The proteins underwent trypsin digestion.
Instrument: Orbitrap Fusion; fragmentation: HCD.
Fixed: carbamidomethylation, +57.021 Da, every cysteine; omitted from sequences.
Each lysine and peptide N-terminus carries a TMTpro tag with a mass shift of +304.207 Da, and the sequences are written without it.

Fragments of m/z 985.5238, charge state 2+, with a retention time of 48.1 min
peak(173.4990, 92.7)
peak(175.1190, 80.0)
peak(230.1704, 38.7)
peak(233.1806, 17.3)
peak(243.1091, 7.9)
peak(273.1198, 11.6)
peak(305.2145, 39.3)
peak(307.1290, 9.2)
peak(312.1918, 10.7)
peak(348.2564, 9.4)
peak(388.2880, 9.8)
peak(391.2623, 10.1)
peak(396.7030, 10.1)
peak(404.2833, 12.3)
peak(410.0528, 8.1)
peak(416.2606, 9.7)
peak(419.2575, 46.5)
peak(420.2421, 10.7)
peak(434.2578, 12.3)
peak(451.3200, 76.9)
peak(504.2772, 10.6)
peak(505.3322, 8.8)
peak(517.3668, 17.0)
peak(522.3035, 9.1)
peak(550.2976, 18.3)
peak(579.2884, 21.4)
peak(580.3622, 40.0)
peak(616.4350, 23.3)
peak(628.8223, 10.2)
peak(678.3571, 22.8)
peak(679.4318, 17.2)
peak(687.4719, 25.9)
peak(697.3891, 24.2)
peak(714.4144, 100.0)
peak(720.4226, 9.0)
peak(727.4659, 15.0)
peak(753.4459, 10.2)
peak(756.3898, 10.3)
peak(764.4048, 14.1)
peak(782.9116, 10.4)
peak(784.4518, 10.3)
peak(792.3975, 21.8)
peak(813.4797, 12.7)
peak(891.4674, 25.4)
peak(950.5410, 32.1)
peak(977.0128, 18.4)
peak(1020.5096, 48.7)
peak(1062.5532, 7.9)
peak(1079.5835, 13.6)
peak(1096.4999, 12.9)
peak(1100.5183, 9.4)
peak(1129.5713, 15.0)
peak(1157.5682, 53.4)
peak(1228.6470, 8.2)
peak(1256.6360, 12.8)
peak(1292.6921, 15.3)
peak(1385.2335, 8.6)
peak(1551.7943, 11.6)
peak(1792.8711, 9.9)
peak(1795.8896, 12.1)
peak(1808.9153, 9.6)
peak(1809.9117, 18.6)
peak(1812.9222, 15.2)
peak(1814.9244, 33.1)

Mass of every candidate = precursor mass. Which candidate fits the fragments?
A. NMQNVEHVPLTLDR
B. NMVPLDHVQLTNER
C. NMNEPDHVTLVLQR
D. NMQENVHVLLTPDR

A fits best. Matching b and y ions: 18 for A, 4 for B, 5 for C and 14 for D.

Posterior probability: 99%
Interpreted peaks: [(175.1190, "y1"), (243.1091, "int(QN)"), (273.1198, "y2-NH3"), (305.2145, "whole tag"), (312.1918, "int(PLT)"), (391.2623, "a1"), (419.2575, "b1"), (504.2772, "y4"), (522.3035, "a2"), (550.2976, "b2"), (579.2884, "b7++"), (628.8223, "b8++"), (678.3571, "b3"), (697.3891, "y6-NH3"), (714.4144, "y6"), (764.4048, "a4"), (792.3975, "b4"), (813.4797, "y7"), (891.4674, "b5"), (950.5410, "y8"), (977.0128, "prec-NH3++"), (1020.5096, "b6"), (1062.5532, "y9-NH3"), (1079.5835, "y9"), (1129.5713, "a7"), (1157.5682, "b7"), (1228.6470, "a8"), (1256.6360, "b8"), (1292.6921, "y11"), (1551.7943, "y13")]